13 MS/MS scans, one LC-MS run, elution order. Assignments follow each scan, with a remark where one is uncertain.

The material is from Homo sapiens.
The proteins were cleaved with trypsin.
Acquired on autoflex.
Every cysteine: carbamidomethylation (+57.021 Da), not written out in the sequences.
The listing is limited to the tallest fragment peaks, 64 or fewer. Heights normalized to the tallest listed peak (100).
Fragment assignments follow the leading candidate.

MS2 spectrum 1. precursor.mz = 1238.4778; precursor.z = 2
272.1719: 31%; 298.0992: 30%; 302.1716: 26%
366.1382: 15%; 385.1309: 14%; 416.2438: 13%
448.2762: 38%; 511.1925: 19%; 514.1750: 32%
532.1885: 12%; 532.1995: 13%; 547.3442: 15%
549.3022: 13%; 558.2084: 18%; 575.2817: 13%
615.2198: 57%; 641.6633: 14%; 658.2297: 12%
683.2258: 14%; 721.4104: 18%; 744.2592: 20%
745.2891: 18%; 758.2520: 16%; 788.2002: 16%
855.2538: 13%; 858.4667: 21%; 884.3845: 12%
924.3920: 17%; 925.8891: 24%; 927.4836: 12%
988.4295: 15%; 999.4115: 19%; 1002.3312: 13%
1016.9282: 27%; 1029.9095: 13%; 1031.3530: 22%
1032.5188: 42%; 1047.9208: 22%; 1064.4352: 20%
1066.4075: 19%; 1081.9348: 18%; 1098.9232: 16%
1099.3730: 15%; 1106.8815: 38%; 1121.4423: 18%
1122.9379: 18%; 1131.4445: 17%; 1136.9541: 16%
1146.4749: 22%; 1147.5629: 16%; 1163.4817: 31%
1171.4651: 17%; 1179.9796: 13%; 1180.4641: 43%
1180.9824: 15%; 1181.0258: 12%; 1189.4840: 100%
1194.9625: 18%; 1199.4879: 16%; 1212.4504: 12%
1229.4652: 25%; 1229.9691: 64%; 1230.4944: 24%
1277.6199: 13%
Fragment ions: 448.2762 -> y4 | 547.3442 -> y5 +V | 721.4104 -> y7 +SS | 858.4667 -> y8 +H | 1147.5629 -> y11 +DSS | 1194.9625 -> y21 2+ | 532.1885 -> b5 | 927.4836 -> y9-H2O | 988.4295 -> y18-H3PO4 2+ | 1016.9282 -> y19-H3PO4 2+ | 1121.4423 -> y20-H2O 2+ | 385.1309 -> b4-H2O | 514.1750 -> b5-H2O | 615.2198 -> b6-H3PO4 | 1106.8815 -> b20-H2O 2+ | 1189.4840 -> precursor-H3PO4 2+ | 1229.4652 -> precursor-H2O 2+ | 1229.9691 -> precursor-NH3 2+ | 302.1716 -> int(VTT)
Best hit: SEEGET(+79.97)EEDDQDSSHSSVTTVK
ID confidence: 70%
Alternatives: S(+79.97)EEGETEEDDQDSSHSSVTTVK, probability 25%
Localization is not certain.
Protein match: Torsin-1A-interacting protein 1 (TOR1AIP1, Q5JTV8)

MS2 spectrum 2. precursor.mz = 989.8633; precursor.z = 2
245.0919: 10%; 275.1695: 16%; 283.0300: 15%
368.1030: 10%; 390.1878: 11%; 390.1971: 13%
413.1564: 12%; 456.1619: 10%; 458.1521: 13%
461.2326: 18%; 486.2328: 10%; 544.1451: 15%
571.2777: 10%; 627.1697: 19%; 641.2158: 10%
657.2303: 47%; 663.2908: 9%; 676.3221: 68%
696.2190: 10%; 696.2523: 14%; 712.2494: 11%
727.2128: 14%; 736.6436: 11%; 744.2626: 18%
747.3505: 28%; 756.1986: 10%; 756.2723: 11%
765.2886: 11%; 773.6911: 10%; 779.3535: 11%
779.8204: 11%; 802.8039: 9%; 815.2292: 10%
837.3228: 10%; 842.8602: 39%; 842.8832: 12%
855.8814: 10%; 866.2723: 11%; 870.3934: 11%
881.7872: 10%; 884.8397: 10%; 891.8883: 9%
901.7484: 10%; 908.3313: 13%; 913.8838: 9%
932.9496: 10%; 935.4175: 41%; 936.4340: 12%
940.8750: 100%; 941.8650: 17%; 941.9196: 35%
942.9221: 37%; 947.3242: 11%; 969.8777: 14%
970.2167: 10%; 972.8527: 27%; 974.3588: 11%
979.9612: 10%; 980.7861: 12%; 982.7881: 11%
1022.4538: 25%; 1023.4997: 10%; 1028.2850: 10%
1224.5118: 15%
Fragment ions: 275.1695 -> y2 +QK | 390.1971 -> y3 +D | 461.2326 -> y4 +A | 676.3221 -> y6 +SQ | 747.3505 -> y7 +A | 935.4175 -> y9 +GM | 1022.4538 -> y10 +S | 1224.5118 -> y12 +SD | 571.2777 -> y5-H2O | 657.2303 -> b6-H3PO4 | 744.2626 -> b7-H3PO4 | 940.8750 -> precursor-H3PO4 2+
Best hit: IDS(+79.97)DDESDSGMASQADQK
ID confidence: 95%
Alternatives: nothing close
PTMs: phosphorylation on S3
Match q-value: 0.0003
Protein match: Anaphase-promoting complex subunit 2 (ANAPC2, Q9UJX6)
Order not fixed by the main ion series: I1-E6, S7-D8, G10-M11, S13-Q14, Q17-K18

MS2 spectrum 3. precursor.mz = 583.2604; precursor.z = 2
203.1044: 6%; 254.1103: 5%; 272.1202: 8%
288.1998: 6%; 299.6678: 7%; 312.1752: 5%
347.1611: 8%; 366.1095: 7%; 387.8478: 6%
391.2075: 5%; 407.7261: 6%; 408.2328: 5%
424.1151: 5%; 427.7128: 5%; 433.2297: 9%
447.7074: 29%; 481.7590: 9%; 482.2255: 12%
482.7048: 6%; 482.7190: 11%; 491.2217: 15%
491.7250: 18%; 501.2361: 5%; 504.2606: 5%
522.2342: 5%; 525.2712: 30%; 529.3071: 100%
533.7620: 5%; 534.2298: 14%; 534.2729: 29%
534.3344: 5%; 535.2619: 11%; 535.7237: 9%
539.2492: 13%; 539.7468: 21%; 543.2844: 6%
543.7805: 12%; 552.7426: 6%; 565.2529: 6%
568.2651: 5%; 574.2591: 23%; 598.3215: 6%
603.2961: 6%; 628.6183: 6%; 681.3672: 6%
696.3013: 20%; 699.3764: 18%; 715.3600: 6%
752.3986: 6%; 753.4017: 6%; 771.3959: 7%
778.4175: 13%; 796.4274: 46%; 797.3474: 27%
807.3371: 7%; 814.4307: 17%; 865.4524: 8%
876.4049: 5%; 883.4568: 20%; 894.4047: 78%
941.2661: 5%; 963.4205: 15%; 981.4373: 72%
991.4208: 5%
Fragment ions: 288.1998 -> y2 +LR | 529.3071 -> y5 +PGS | 696.3013 -> y6 +S(+79.97) | 797.3474 -> y7 +T | 894.4047 -> y8 +P | 447.7074 -> y8 2+ | 981.4373 -> y9 +S | 491.2217 -> y9 2+ | 539.7468 -> y10 2+ +P | 272.1202 -> b3 +SPS | 991.4208 -> b10 | 598.3215 -> y6-H3PO4 | 299.6678 -> y6-H3PO4 2+ | 699.3764 -> y7-H3PO4 | 796.4274 -> y8-H3PO4 | 876.4049 -> y8-H2O | 883.4568 -> y9-H3PO4 | 963.4205 -> y9-H2O | 482.2255 -> y9-H2O 2+ | 482.7048 -> y9-NH3 2+ | 254.1103 -> b3-H2O | 539.2492 -> b6-H3PO4 | 534.2729 -> precursor-H3PO4 2+ | 574.2591 -> precursor-H2O 2+ | 491.7250 -> y9 2+ isotope
Best hit: SPSPTS(+79.97)PGSLR
ID confidence: 99%
Alternatives: nothing close
PTMs: phosphorylation on S6
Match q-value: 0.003
Protein match: Serine/threonine-protein kinase DCLK1 (DCLK1, O15075)
Order not fixed by the main ion series: P7-S9

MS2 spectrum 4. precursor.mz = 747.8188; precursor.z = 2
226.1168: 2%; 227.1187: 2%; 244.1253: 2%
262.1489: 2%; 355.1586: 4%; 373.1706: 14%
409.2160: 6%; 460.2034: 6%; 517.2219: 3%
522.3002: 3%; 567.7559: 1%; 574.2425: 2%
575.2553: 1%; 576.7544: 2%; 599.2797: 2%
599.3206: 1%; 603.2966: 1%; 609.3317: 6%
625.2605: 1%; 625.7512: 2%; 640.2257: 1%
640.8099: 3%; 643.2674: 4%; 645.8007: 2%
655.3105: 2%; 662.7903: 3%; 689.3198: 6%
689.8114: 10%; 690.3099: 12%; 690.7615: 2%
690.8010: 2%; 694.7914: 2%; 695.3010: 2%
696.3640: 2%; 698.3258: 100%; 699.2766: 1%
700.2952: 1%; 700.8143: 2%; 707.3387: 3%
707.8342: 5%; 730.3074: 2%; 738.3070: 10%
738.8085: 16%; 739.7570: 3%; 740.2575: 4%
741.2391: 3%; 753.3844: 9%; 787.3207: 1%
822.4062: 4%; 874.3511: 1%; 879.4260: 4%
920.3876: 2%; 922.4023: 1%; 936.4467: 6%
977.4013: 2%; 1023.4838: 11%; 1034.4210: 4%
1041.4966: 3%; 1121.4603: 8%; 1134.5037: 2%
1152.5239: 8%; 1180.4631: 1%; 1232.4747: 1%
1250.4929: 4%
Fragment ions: 262.1489 -> y2 +SR | 409.2160 -> y3 +F | 522.3002 -> y4 +L | 609.3317 -> y5 +S | 696.3640 -> y6 +S | 753.3844 -> y7 +G | 920.3876 -> y8 +S(+79.97) | 977.4013 -> y9 +G | 1034.4210 -> y10 +G | 1121.4603 -> y11 +S | 1250.4929 -> y12 +E | 625.7512 -> y12 2+ | 244.1253 -> b2 +DK | 373.1706 -> b3 +E | 460.2034 -> b4 +S | 517.2219 -> b5 +G | 574.2425 -> b6 +G | 741.2391 -> b7 +S(+79.97) | 1232.4747 -> b12 | 822.4062 -> y8-H3PO4 | 879.4260 -> y9-H3PO4 | 936.4467 -> y10-H3PO4 | 1023.4838 -> y11-H3PO4 | 1152.5239 -> y12-H3PO4 | 640.8099 -> y13-H3PO4 2+ | 226.1168 -> b2-H2O | 355.1586 -> b3-H2O | 643.2674 -> b7-H3PO4 | 787.3207 -> b9-H3PO4 | 874.3511 -> b10-H3PO4 | 1134.5037 -> b12-H3PO4 | 567.7559 -> b12-H3PO4 2+ | 698.3258 -> precursor-H3PO4 2+ | 738.3070 -> precursor-H2O 2+ | 738.8085 -> precursor-H2O 2+ isotope
Best hit: DKESGGS(+79.97)GSSLFSR at M+1
ID confidence: 99%
Alternatives: nothing close
PTMs: phosphorylation on S7
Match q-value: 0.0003
Protein match: Monocarboxylate transporter 10 (SLC16A10, Q8TF71)
Order not fixed by the main ion series: D1-K2, S13-R14

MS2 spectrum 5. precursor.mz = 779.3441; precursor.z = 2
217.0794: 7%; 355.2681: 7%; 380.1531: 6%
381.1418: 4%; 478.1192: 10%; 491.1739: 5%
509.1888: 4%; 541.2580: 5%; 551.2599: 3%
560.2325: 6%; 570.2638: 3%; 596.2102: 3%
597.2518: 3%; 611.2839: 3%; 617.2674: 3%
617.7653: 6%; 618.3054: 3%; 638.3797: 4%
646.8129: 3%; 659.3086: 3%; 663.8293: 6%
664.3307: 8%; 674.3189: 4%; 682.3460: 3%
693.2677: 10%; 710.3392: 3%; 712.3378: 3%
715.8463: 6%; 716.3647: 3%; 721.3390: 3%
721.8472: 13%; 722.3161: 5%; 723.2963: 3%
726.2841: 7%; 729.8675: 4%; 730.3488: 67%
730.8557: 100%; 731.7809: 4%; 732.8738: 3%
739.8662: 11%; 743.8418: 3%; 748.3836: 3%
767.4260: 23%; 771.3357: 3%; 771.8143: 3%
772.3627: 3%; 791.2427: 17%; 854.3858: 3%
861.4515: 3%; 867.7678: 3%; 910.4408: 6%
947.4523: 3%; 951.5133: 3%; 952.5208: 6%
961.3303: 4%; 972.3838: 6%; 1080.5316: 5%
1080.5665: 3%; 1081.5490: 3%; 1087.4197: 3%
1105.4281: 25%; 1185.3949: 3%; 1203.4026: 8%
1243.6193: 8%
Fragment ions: 478.1192 -> y3 +YT(+79.97)D | 791.2427 -> y6 +PSE | 1203.4026 -> y10 | 355.2681 -> b3 +LLK | 638.3797 -> b6 +PGE | 767.4260 -> b7 +E | 951.5133 -> b9 +PS | 1080.5665 -> b10 +E | 1243.6193 -> b11 +Y | 217.0794 -> y2-H3PO4 | 509.1888 -> y4-H3PO4 | 596.2102 -> y5-H3PO4 | 693.2677 -> y6-H3PO4 | 1105.4281 -> y10-H3PO4 | 1185.3949 -> y10-H2O | 617.2674 -> y11-H3PO4 2+ | 663.8293 -> b12-H3PO4 2+ | 730.3488 -> precursor-H3PO4 2+ | 597.2518 -> int(PGEEPS) | 664.3307 -> b12-H3PO4 2+ isotope | 730.8557 -> precursor-H3PO4 2+ isotope
Best hit: LLKPGEEPSEYT(+79.97)D
ID confidence: 60%
Alternatives: another sequence or form, probability 40%

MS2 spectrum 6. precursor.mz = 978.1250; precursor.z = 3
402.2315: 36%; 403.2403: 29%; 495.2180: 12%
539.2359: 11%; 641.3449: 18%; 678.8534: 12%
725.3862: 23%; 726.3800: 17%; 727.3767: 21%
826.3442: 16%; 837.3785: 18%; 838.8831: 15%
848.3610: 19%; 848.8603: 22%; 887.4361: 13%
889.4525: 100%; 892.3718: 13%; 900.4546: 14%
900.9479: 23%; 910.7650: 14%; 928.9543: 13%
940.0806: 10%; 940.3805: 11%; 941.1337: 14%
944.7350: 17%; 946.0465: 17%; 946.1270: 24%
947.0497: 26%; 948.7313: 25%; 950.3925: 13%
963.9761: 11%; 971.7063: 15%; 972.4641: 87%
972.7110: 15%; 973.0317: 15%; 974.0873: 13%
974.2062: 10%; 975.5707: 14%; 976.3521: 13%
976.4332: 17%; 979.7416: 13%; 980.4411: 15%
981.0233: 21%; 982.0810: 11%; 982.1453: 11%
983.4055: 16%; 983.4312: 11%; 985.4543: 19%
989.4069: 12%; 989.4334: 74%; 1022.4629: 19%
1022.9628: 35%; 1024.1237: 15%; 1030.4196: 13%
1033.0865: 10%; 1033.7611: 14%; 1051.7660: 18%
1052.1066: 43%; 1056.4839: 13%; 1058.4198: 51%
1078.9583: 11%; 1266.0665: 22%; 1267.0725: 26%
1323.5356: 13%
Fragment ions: 402.2315 -> y4 | 725.3862 -> y7 +PPE | 892.3718 -> y8 +S(+79.97) | 989.4334 -> y9 +P | 495.2180 -> y9 2+ | 826.3442 -> y16 2+ | 1022.4629 -> y20 2+ | 889.4525 -> b9 | 641.3449 -> b13 2+ | 900.4546 -> b18 2+ | 928.9543 -> b19 2+ +G | 972.4641 -> b20 2+ +S | 1266.0665 -> b25 2+ | 963.9761 -> b20-NH3 2+ | 1022.9628 -> y20 2+ isotope
Best hit: HLPASGPTQPPVVSSTNEGSPS(+79.97)PPEPTGK
ID confidence: 75%
Alternatives: another sequence or form, probability 25%

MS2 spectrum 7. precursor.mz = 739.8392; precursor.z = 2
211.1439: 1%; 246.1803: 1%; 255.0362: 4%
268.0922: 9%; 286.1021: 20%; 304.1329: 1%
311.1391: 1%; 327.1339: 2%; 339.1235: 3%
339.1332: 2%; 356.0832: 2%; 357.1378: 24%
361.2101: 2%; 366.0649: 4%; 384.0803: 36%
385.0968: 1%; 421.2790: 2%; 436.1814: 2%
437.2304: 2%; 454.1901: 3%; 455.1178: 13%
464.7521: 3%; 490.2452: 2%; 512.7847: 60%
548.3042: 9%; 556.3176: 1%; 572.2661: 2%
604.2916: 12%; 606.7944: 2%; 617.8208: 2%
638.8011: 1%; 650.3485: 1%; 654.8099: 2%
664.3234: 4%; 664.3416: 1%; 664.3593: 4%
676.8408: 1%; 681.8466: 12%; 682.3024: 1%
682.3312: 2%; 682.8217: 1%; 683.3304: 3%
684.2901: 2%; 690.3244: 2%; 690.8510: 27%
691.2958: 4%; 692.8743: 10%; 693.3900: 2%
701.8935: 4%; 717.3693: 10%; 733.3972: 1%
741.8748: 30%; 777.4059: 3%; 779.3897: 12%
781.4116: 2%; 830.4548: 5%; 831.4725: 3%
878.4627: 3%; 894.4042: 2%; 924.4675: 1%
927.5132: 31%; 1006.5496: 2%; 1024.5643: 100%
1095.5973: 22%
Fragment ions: 246.1803 -> y2 +VK | 361.2101 -> y3 +D | 490.2452 -> y4 +E | 604.2916 -> y5 +N | 717.3693 -> y6 +I | 830.4548 -> y7 +L | 927.5132 -> y8 +P | 1024.5643 -> y9 +P | 512.7847 -> y9 2+ | 1095.5973 -> y10 +A | 548.3042 -> y10 2+ | 255.0362 -> b2 +S(+79.97)S | 384.0803 -> b3 +E | 455.1178 -> b4 +A | 1006.5496 -> y9-H2O | 286.1021 -> b3-H3PO4 | 366.0649 -> b3-H2O | 357.1378 -> b4-H3PO4 | 454.1901 -> b5-H3PO4 | 664.3234 -> b7-H3PO4 | 777.4059 -> b8-H3PO4 | 356.0832 -> a3 | 690.8510 -> precursor-H3PO4 2+ | 211.1439 -> int(PL) | 421.2790 -> int(PPLI) | 664.3593 -> int(PPLINE)
Best hit: S(+79.97)SEAPPLINEDVK
ID confidence: 75%
Alternatives: SS(+79.97)EAPPLINEDVK, probability 20%
Localization is not certain.
Protein match: Dolichyl-diphosphooligosaccharide--protein glycosyltransferase subunit 1 (RPN1, P04843)

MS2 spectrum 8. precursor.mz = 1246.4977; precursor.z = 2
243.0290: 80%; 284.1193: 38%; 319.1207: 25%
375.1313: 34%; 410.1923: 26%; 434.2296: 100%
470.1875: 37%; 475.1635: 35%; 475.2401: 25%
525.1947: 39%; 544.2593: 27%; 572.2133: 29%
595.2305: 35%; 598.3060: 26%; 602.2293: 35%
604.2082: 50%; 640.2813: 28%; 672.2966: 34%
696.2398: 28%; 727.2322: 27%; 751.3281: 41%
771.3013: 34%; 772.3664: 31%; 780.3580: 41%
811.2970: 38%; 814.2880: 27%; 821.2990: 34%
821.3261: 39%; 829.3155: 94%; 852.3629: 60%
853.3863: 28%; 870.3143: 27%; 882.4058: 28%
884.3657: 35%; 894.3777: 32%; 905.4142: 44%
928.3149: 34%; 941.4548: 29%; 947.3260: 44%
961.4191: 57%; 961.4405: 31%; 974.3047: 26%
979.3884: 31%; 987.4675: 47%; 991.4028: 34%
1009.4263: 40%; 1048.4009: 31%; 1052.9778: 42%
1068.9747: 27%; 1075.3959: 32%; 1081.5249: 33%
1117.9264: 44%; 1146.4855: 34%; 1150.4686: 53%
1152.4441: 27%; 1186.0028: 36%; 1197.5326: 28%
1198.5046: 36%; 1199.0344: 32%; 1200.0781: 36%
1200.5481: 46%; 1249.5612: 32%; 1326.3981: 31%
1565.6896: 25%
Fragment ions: 434.2296 -> y4 | 751.3281 -> y7 +SDD | 852.3629 -> y8 +T | 1009.4263 -> y19 2+ | 475.1635 -> b4 | 572.2133 -> b5 +P | 829.3155 -> b8 +EGA | 1565.6896 -> y15-H3PO4 | 811.2970 -> b8-H2O | 1197.5326 -> precursor-H3PO4 2+ | 284.1193 -> int(PEG)
Best hit: TEEDPEGAMSVVS(+79.97)VETSDDGTTR
ID confidence: 45%
Alternatives: TEEDPEGAMS(+79.97)VVSVETSDDGTTR, probability 35%; another sequence or form, probability 20%
Localization is not certain.
Protein match: Catenin delta-1 (CTNND1, O60716)

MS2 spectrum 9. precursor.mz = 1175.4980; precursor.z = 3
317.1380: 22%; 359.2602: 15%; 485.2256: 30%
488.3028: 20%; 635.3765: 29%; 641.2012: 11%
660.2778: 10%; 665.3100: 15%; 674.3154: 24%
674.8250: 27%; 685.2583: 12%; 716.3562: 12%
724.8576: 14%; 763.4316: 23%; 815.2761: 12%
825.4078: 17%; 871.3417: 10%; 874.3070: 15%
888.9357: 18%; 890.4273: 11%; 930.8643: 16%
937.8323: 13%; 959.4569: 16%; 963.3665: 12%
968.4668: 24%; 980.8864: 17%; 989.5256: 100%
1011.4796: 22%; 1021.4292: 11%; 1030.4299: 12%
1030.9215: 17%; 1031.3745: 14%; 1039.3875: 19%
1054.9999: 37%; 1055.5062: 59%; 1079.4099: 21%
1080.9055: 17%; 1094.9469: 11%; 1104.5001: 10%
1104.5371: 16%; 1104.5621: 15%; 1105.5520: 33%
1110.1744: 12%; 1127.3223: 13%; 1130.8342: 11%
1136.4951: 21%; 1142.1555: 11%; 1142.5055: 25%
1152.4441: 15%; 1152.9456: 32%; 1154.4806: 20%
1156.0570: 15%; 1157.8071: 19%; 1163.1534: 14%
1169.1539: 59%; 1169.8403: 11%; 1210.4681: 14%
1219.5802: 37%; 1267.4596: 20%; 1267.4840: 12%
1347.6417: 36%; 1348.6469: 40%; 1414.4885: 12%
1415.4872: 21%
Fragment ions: 359.2602 -> y3 +VIK | 488.3028 -> y4 +E | 635.3765 -> y5 +F | 763.4316 -> y6 +Q | 989.5256 -> y8 +PE | 1104.5621 -> y9 +D | 1219.5802 -> y10 +D | 1347.6417 -> y11 +Q | 674.3154 -> y11 2+ | 888.9357 -> y15 2+ | 1011.4796 -> y18 2+ +SGT | 1054.9999 -> y19 2+ +S | 1104.5371 -> y20 2+ +V | 317.1380 -> b2 +RC | 1127.3223 -> b8 | 1414.4885 -> b11 +STV | 937.8323 -> b16 2+ | 1152.4441 -> b20 2+ | 1267.4840 -> b22 2+ +DD | 665.3100 -> y11-H2O 2+ | 959.4569 -> y17-NH3 2+ | 485.2256 -> b4-H3PO4 | 1079.4099 -> b19-H2O 2+ | 1142.1555 -> precursor-H3PO4 3+ | 1169.1539 -> precursor-NH3 3+ | 1055.5062 -> y19 2+ isotope | 1152.9456 -> b20 2+ isotope | 1348.6469 -> y11 isotope | 1415.4872 -> b11 isotope
Best hit: RCS(+79.97)VTS(+79.97)M(+15.99)ESTVSSGTQTTVQDDPEQFEVIK at M+2
ID confidence: 50%
Alternatives: RCS(+79.97)VT(+79.97)SM(+15.99)ESTVSSGTQTTVQDDPEQFEVIK at M+2, probability 20%; RCS(+79.97)VTSM(+15.99)ES(+79.97)TVSSGTQTTVQDDPEQFEVIK at M+2, probability 10%; another sequence or form, probability 20%
Localization is not certain.
Protein match: Brefeldin A-inhibited guanine nucleotide-exchange protein 2 (ARFGEF2, Q9Y6D5)

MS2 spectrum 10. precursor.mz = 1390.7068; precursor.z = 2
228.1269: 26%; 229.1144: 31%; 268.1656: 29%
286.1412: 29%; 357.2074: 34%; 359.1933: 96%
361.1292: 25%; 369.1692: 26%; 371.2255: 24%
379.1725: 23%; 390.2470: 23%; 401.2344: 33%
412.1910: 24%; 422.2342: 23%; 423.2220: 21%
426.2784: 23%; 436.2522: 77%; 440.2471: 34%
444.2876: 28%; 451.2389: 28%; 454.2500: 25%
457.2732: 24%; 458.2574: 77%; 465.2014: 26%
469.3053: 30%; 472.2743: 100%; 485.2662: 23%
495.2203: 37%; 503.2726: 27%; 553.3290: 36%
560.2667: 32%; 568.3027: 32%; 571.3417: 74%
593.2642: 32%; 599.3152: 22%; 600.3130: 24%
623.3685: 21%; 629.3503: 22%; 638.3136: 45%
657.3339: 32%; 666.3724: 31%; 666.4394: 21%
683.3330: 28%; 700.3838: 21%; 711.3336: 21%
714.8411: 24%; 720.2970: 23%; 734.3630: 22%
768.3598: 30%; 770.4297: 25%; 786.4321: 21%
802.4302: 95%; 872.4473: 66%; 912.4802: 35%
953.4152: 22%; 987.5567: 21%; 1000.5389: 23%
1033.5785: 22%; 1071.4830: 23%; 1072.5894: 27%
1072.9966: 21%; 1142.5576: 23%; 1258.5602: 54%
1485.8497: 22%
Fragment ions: 503.2726 -> y5 | 802.4302 -> y8 +PTT | 1258.5602 -> y12 | 401.2344 -> b4 | 472.2743 -> b5 +A | 571.3417 -> b6 +V | 786.4321 -> b8 +QS | 485.2662 -> y5-H2O | 734.3630 -> y14-NH3 2+ | 553.3290 -> b6-H2O | 359.1933 -> int(STVA) | 371.2255 -> int(TVAV)
Best hit: ISTVAVQSVNAGAPLITSTS(+79.97)PTTATSPK at M+1
ID confidence: 40%
Alternatives: another sequence or form, probability 60%

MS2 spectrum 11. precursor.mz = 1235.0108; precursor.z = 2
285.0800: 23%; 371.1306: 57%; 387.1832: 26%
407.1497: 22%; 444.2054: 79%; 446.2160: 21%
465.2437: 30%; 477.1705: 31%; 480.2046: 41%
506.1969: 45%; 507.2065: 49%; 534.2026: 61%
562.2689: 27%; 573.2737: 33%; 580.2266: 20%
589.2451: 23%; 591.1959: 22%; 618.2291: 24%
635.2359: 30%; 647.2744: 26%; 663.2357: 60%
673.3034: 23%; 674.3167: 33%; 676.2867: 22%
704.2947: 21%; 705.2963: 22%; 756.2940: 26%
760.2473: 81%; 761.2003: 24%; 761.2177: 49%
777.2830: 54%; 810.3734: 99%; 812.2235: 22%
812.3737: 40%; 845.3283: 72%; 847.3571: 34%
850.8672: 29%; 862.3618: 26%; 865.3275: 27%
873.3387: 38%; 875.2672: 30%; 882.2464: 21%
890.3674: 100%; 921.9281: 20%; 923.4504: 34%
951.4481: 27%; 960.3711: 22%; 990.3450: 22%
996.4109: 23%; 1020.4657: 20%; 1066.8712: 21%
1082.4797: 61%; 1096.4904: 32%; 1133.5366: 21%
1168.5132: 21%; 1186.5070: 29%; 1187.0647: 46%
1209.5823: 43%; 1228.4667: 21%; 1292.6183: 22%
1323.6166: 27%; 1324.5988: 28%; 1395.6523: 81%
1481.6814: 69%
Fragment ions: 387.1832 -> y4 | 444.2054 -> y5 +G | 673.3034 -> y7 +TQ | 810.3734 -> y8 +H | 923.4504 -> y9 +L | 1323.6166 -> y13 | 1481.6814 -> y15 +SA | 761.2177 -> b5 | 875.2672 -> b6 +N | 1133.5366 -> y11-H2O | 371.1306 -> b3-H3PO4 | 534.2026 -> b4-H3PO4 | 663.2357 -> b5-H3PO4 | 777.2830 -> b6-H3PO4 | 890.3674 -> b7-H3PO4
Best hit: WDS(+79.97)YENLSADGEVLHTQGPVDG
ID confidence: 98%
Alternatives: nothing close
PTMs: phosphorylation on S3
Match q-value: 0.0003
Protein match: Tensin-3 (TNS3, Q68CZ2)
Order not fixed by the main ion series: W1-E5, S8-A9, D10-V13, T16-Q17, P19-G22

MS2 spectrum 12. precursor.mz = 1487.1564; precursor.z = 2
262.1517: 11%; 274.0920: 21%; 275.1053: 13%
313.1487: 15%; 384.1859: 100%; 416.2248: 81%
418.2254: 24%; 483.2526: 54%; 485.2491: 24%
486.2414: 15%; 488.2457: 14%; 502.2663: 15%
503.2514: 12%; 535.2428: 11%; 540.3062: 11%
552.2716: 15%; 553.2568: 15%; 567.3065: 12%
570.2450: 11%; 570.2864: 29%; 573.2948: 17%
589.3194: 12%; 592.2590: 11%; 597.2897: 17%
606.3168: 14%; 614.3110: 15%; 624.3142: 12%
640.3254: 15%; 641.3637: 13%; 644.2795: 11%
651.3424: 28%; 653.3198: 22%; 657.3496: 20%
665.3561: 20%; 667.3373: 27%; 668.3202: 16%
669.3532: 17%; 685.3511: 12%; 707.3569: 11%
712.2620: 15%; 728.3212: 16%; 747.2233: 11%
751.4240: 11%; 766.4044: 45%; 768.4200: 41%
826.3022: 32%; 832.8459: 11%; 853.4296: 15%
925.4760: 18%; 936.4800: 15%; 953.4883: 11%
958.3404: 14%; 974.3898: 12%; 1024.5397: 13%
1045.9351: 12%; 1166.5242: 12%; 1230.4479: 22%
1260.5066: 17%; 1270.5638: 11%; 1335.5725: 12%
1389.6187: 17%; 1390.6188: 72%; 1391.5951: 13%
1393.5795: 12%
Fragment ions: 262.1517 -> y2 +SR | 416.2248 -> y4 +PG | 712.2620 -> y6 +ES(+79.97) | 826.3022 -> y8 +GG | 1230.4479 -> y12 | 614.3110 -> b6 | 685.3511 -> b7 +A | 485.2491 -> y5-H3PO4 | 728.3212 -> y8-H3PO4 | 974.3898 -> y10-H3PO4 | 1260.5066 -> y13-H3PO4 | 597.2897 -> b6-NH3 | 667.3373 -> b7-H2O | 668.3202 -> b7-NH3 | 766.4044 -> b8-H2O | 853.4296 -> b9-H2O | 953.4883 -> b10-NH3 | 313.1487 -> int(PTN) | 384.1859 -> int(PTNA) | 483.2526 -> int(PTNAV) | 570.2864 -> int(PTNAVS)
Best hit: TSIPTNAVSVVSSVDSAQASDMGGES(+79.97)PGSR
ID confidence: 90%
Alternatives: nothing close
PTMs: phosphorylation on S26
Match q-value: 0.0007
Protein match: Lipopolysaccharide-responsive and beige-like anchor protein (LRBA, P50851)
Order not fixed by the main ion series: T1-N6, V8-Q18, A19-M22, E25-S26, P27-G28, S29-R30

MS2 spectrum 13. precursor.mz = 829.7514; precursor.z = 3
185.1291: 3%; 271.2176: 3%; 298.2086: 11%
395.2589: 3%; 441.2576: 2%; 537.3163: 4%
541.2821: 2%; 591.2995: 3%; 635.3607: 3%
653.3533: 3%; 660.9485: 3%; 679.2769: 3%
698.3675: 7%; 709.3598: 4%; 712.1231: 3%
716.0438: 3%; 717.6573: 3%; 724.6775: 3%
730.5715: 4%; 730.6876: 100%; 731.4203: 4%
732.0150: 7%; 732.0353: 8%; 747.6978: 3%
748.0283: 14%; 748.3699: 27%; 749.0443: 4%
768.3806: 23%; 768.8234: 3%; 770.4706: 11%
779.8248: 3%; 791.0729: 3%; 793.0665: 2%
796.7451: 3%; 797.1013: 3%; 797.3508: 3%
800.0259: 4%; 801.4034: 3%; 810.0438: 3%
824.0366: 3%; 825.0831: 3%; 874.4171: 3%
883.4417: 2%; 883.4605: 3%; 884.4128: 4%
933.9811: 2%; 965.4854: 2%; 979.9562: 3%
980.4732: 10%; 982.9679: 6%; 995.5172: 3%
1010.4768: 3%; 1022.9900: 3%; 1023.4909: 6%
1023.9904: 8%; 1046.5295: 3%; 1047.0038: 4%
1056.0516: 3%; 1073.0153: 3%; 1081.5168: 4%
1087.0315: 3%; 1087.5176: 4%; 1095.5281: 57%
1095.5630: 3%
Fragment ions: 770.4706 -> y8 | 1081.5168 -> y11 +SGS(+79.97) | 801.4034 -> y16 2+ | 982.9679 -> y19 2+ +EAY | 1047.0038 -> y20 2+ +Q | 1095.5281 -> y21 2+ +P | 730.6876 -> y21 3+ | 768.3806 -> y22 3+ +I | 185.1291 -> b2 +IA | 298.2086 -> b3 +I | 395.2589 -> b4 +P | 874.4171 -> y17-NH3 2+ | 933.9811 -> y19-H3PO4 2+ | 1046.5295 -> y21-H3PO4 2+ | 1087.0315 -> y21-NH3 2+ | 797.1013 -> precursor-H3PO4 3+
Best hit: IAIPQEAYNAVHVSGS(+79.97)PTALAAVK
ID confidence: 70%
Alternatives: IAIPQEAYNAVHVS(+79.97)GSPTALAAVK, probability 15%; another sequence or form, probability 15%
Localization is not certain.
Protein match: Transcriptional regulator QRICH1 (QRICH1, Q2TAL8)